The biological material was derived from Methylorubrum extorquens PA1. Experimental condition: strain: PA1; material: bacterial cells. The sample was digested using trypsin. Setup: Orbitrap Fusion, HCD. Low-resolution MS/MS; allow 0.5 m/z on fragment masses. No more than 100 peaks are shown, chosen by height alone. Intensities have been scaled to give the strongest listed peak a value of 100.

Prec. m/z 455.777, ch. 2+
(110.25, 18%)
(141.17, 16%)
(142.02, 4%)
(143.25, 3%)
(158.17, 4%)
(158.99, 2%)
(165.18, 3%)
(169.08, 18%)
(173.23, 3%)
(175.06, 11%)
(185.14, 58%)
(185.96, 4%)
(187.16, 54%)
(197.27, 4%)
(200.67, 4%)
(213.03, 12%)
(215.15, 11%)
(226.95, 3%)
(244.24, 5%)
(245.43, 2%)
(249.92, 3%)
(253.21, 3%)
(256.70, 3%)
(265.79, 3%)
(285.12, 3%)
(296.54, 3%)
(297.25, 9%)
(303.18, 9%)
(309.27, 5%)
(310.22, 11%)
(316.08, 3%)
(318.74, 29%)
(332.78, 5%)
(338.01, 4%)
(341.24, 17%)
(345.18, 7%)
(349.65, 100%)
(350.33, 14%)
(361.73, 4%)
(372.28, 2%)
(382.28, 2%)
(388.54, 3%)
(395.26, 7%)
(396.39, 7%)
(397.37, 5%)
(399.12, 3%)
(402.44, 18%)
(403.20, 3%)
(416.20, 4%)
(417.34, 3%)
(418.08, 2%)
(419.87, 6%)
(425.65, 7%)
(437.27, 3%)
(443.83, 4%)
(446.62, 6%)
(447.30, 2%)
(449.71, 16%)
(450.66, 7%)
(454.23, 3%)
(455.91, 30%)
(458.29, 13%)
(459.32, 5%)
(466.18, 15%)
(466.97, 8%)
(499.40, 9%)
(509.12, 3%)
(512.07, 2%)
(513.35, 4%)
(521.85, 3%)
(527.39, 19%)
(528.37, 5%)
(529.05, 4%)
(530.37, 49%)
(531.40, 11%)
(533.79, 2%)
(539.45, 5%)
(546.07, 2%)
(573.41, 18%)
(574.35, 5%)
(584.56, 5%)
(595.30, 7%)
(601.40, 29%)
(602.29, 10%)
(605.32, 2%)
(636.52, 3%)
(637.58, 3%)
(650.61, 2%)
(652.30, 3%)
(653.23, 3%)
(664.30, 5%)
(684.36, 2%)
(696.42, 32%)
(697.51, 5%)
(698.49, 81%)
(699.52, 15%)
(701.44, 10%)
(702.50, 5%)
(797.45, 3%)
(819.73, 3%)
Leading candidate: IVPAQVQR
Estimated confidence: 0.99
PTMs: none
Theoretical neutral mass: 909.5396 Da
Share of listed intensity explained: 40%
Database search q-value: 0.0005
Protein: Corrinoid adenosyltransferase (meaD, A0A2N9AUP8)
Taxon: Methylorubrum extorquens
Neutral mass: 909.539 Da
Residues whose order the peaks leave open: none
Identified fragments:
175.06: y1
303.18: y2
402.44: y3
530.37: y4
601.40: y5
698.49: y6
349.65: y6 2+
797.45: y7
310.22: b3
158.17: y1-NH3
513.35: y4-NH3
185.14: a2
531.40: y4 isotope
602.29: y5 isotope
699.52: y6 isotope